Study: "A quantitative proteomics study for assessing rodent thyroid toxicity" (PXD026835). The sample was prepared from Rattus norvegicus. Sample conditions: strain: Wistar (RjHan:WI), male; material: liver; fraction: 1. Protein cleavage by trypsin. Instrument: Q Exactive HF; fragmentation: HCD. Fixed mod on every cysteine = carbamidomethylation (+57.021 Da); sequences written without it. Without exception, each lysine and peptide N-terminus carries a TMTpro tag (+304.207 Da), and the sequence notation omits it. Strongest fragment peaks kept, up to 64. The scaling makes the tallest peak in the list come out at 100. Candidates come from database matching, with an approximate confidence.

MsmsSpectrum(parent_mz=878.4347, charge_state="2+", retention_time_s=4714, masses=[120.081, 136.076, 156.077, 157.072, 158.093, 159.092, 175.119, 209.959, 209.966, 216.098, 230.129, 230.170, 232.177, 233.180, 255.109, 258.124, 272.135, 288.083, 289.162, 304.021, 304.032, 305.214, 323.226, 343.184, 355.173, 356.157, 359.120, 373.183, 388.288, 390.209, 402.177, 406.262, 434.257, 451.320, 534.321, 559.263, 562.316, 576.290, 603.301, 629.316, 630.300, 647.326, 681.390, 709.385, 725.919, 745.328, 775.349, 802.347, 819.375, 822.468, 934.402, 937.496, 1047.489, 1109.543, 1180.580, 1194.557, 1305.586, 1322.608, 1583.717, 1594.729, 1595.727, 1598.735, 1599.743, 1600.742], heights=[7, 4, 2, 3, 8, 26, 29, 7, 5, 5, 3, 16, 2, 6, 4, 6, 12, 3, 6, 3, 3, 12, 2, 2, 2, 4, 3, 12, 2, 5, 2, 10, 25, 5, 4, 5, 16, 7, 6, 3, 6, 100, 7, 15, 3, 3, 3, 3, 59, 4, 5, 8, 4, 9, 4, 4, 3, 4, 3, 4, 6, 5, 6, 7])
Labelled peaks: y1 +R 175.119; y2 +N 289.162; y3 +T 390.209; y4 +W 576.290; y5 +A 647.326; y7 +GD 819.375; y8 +D 934.402; y9 +L 1047.489; y10 +F 1194.557; y11 +Q 1322.608; b1 +E 434.257; b2 +Q 562.316; b3 +F 709.385; b4 +L 822.468; b5 +D 937.496; b7 +GD 1109.543; b8 +A 1180.580; y1-NH3 158.093; y2-NH3 272.135; y3-NH3 373.183; y4-NH3 559.263; y5-H2O 629.316; y5-NH3 630.300; y6-NH3 745.328; y7-NH3 802.347; y11-NH3 1305.586; a1 406.262; a2 534.321; a3 681.390; TN internal 216.098; AW-CO internal 230.129; AW internal 258.124; DGD internal 288.083; DGDA internal 359.120; WTN internal 402.177; immonium F 120.081; immonium W 159.092; tag ion 305.214
Best candidate: EQFLDGDAWTNR, probability 0.99
Formula: C71[13C]7H115N19[15N]2O25 | Backbone bonds with an ion: 10 of 11 | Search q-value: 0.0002 | Taxon: Rattus norvegicus | Residues whose order the peaks leave open: G6-D7